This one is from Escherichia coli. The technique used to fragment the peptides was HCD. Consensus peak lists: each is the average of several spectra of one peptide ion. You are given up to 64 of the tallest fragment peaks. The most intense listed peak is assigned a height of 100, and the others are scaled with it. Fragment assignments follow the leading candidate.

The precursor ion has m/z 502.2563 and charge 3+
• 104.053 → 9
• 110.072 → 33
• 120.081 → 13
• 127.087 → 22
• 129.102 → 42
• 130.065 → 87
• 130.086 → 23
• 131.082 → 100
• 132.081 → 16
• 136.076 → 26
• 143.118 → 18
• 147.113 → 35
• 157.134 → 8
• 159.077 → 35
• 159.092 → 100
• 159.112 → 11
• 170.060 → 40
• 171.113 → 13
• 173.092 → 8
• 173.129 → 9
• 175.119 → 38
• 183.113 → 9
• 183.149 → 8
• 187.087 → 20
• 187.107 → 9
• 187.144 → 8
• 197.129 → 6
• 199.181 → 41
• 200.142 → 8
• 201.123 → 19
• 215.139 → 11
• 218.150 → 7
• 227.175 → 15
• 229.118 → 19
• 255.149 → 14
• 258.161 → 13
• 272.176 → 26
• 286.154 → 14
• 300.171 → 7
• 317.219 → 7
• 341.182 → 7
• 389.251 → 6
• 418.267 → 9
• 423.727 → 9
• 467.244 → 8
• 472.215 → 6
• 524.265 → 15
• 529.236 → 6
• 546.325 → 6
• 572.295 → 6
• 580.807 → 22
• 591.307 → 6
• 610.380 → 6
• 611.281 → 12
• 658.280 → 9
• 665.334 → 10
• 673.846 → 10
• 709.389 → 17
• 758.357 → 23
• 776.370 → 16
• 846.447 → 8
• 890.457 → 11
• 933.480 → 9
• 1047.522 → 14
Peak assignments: 110.072 [imm(H)], 129.102 [y1-H2O+], 130.086 [y1-NH3+], 131.082 [a2+], 136.076 [imm(Y)], 143.118 [int GL-CO], 147.113 [y1+], 159.077 [b2+], 159.092 [imm(W)], 159.112 [y3++], 171.113 [int GL], 201.123 [y4-NH3++], 272.176 [int WL-CO], 300.171 [int WL], 317.219 [y3+], 418.267 [y4+], 423.727 [y7++], 467.244 [y8++], 524.265 [y9++], 546.325 [y5+], 580.807 [y10++], 665.334 [y11-NH3++], 673.846 [y11++], 709.389 [y6+], 846.447 [y7+], 933.480 [y8+], 1047.522 [y9+]
Likeliest peptide: SAWLNSHYQTGLK 99%
PTMs: none | Protein match: Magnesium-transporting ATPase, P-type 1 (mgtA, P0ABB8) | Protein positions: 402-414